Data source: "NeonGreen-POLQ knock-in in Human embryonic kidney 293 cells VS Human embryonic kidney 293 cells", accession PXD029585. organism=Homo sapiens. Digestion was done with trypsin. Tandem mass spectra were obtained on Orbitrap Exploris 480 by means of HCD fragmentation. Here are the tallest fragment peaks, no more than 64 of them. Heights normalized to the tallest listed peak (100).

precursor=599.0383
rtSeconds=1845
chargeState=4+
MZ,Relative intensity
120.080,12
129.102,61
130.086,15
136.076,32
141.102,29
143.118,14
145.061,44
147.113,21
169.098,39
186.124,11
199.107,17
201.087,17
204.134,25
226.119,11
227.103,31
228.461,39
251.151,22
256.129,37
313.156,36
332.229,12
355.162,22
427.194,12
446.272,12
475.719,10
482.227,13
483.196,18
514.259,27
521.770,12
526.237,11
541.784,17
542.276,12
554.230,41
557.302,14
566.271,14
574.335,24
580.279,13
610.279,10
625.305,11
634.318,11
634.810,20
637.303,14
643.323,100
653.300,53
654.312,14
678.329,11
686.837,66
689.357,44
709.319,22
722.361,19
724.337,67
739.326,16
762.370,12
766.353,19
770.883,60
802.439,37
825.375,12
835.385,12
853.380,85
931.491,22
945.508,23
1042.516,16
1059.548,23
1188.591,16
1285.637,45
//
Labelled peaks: 129.102: y1-18, 130.086: y1-17, 141.102: int(PA-28), 145.061: b2, 147.113: y1, 169.098: int(PA), 186.124: y2-18, 199.107: int(EP-28), 201.087: int(AE), 204.134: y2, 227.103: int(EP), 256.129: int(PAS), 332.229: y3, 355.162: int(PEQ), 427.194: b10(2+), 446.272: y4, 475.719: b11(2+), 482.227: int(PASPE), 483.196: b6, 514.259: y14(3+), 526.237: a7, 554.230: b7, 557.302: y5-17, 574.335: y5, 625.305: a8, 634.318: y11-18(2+), 634.810: y11-17(2+), 643.323: y11(2+), 653.300: b8, 678.329: y12-17(2+), 686.837: y12(2+), 689.357: y6, 722.361: y13(2+), 724.337: b9, 762.370: y14-17(2+), 770.883: y14(2+), 802.439: y7, 853.380: b10, 931.491: y8, 1042.516: y9-17, 1059.548: y9, 1188.591: y10, 1285.637: y11
Peptide: SGGSGHAVAEPASPEQELDQNKGK 0.99
Modified residues: none
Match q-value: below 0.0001
From protein: Proliferation marker protein Ki-67 (MKI67, P46013)
Species: Homo sapiens
Residues the ladder does not order: S1-G2, G3-H6